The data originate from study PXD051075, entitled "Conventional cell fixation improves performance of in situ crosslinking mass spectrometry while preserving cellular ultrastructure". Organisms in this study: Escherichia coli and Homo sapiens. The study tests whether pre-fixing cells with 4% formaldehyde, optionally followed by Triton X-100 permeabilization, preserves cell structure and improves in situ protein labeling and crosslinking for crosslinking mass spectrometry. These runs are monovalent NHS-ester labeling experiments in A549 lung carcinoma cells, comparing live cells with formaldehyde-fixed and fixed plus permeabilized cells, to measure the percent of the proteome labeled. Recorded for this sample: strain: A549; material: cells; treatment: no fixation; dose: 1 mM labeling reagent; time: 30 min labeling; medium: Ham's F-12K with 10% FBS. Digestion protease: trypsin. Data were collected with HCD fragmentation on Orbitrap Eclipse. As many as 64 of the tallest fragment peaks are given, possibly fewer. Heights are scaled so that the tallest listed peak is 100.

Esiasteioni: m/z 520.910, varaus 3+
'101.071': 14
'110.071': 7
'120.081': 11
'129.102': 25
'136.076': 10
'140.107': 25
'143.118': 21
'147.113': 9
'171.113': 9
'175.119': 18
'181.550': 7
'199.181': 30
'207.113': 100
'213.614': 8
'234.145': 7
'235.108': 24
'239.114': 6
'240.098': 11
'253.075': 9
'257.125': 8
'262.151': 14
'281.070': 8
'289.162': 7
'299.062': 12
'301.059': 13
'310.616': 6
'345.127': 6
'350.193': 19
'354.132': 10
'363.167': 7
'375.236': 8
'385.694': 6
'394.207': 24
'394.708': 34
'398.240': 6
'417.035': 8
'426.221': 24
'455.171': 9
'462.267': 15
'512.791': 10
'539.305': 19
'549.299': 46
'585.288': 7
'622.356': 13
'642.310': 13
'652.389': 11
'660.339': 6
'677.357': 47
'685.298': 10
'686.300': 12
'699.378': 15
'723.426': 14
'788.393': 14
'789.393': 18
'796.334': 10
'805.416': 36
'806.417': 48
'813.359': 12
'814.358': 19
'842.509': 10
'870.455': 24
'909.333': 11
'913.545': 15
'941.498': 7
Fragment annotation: 175.119 y1, 289.162 y2, 426.221 y3, 213.614 y3²⁺, 539.305 y4, 652.389 y5, 723.426 y6, 941.498 y8, 281.070 b2, 310.616 b5²⁺, 354.132 b6²⁺, 909.333 b8, 455.171 b8²⁺, 345.127 b6-H2O²⁺, 685.298 b12-NH3²⁺, 253.075 a2, 110.071 H immonium
ID: C[Pyro-carbamidomethyl]HTTHSMALIHNR
Estimated confidence: medium, 75%
Not ruled out: none found